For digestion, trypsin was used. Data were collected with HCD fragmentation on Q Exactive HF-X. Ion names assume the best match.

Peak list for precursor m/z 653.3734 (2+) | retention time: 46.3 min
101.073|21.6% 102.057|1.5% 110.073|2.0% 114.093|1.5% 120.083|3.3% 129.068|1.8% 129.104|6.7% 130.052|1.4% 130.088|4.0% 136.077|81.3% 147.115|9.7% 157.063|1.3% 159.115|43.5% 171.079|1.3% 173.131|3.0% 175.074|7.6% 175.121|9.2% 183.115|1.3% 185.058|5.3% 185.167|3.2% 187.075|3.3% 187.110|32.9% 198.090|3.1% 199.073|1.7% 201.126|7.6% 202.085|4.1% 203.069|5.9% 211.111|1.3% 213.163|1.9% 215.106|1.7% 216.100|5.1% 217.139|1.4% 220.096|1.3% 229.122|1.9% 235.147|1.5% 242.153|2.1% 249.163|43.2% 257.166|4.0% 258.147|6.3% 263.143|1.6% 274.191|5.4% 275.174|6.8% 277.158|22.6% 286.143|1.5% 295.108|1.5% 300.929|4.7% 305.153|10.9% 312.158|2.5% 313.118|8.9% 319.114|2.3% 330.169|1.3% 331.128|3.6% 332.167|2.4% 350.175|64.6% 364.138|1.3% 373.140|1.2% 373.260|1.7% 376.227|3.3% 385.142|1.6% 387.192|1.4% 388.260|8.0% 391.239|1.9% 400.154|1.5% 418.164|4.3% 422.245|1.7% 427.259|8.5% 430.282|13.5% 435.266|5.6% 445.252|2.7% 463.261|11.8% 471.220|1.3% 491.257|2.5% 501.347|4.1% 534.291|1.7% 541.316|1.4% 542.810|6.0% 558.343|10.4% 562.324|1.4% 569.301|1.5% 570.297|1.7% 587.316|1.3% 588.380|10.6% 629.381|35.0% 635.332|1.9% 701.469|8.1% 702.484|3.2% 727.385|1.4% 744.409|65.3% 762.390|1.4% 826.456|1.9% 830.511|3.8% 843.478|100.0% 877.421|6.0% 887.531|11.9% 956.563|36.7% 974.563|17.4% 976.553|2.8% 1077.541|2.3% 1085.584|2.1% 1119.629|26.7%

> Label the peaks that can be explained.
175.121 [y1 +R], 274.191 [y2 +V], 373.260 [y3 +V], 430.282 [y4 +G], 558.343 [y5 +Q], 629.381 [y6 +A], 744.409 [y7 +D], 843.478 [y8 +V], 422.245 [y8(2+)], 956.563 [y9 +I], 1119.629 [y10 +Y], 187.110 [b2 +SV], 350.175 [b3 +Y], 463.261 [b4 +I], 257.166 [y2-NH3], 541.316 [y5-NH3], 727.385 [y7-NH3], 826.456 [y8-NH3], 332.167 [b3-H2O], 445.252 [b4-H2O], 159.115 [a2], 435.266 [a4], 185.167 [internal-IV-CO], 187.075 [internal-DA], 213.163 [internal-IV], 215.106 [internal-VD], 235.147 [internal-VY-CO], 249.163 [internal-YI-CO], 263.143 [internal-VY], 277.158 [internal-YI], 286.143 [internal-VDA], 376.227 [internal-VYI], 491.257 [internal-YIVD], 101.073 [Q immonium], 136.077 [Y immonium]

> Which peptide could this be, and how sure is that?
  SVYIVDAQGVVR | 0.99
Apparently also in the isolation window: DSQSGELSLLQK [z=2] - 147.115 [y1], 203.069 [b2], 275.174 [y2], 331.128 [b3], 388.260 [y3], 418.164 [b4], 501.347 [y4], 588.380 [y5], 701.469 [y6], 830.511 [y7], 887.531 [y8], 974.563 [y9]